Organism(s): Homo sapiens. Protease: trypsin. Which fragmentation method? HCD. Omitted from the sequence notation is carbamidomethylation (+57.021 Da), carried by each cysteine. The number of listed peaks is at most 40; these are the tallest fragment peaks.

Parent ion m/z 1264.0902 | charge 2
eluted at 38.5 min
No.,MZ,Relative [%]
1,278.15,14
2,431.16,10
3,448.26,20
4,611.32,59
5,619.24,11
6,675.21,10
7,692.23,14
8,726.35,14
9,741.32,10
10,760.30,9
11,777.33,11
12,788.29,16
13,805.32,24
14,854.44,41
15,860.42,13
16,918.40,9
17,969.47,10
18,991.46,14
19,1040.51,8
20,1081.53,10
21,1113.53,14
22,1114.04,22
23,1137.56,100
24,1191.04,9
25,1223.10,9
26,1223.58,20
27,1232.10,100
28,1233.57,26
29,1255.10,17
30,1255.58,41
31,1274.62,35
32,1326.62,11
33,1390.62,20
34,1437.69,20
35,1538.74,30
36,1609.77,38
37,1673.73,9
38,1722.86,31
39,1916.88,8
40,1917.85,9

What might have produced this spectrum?
WDEM[Oxidation]NILATYHPADKDYGLMK (99%)

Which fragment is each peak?
278.15	y_2
431.16	b_3
448.26	y_4
611.32	y_5
675.21	b_5-NH3
692.23	b_5
726.35	y_6
741.32	b_6-CH4SO
777.33	a_6
788.29	b_6-NH3
805.32	b_6
854.44	y_7
918.40	b_7
969.47	y_8
1040.51	y_9
1081.53	y_19-CH4SO^2+
1113.53	y_19^2+
1114.04	y_19^2+ isotope
1137.56	y_10
1191.04	b_20^2+
1255.58	precursor-NH3^2+
1274.62	y_11
1326.62	b_11-CH4SO
1390.62	b_11
1437.69	y_12
1538.74	y_13
1609.77	y_14
1673.73	b_14
1722.86	y_15

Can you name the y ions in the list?
y2, y4, y5, y6, y7, y8, y9, y10, y11, y12, y13, y14, y15 and y19.

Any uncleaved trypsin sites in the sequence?
The peptide has 1, after K15.